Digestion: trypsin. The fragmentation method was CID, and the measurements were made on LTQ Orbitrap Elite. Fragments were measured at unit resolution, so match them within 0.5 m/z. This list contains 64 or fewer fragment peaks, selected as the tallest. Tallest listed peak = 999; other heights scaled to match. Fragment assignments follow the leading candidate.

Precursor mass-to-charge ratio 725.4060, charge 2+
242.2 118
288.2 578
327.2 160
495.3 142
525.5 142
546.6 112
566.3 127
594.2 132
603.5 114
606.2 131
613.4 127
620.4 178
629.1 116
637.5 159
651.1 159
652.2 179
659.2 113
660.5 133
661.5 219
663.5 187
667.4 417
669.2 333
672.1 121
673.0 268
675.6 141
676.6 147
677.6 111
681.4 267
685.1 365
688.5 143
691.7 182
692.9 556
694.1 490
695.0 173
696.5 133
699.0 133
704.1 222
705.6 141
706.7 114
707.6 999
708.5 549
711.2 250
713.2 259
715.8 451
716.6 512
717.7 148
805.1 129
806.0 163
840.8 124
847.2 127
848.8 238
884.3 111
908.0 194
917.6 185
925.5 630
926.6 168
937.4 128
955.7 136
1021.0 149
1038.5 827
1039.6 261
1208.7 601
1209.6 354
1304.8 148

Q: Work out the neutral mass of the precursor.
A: Subtract 1.00728 from the m/z and multiply the result by 2: 1448.797 Da.

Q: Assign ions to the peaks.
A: y9 1038.5; y8 925.5; y11 1208.7; precursor-H2O++ 716.6; y11 iso1 1209.6; y12++ 669.2; y9 iso1 1039.6; y8 iso1 926.6; y4 495.3; b5 525.5; b9 955.7; b9-H2O 937.4; b2 242.2

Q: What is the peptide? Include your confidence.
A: IKGILSNTQSFNK
Reliability: 99%

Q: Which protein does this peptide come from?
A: Toxin A (tcdA, P16154), residues 1765 to 1777; it is shared, with other genes numbering 4.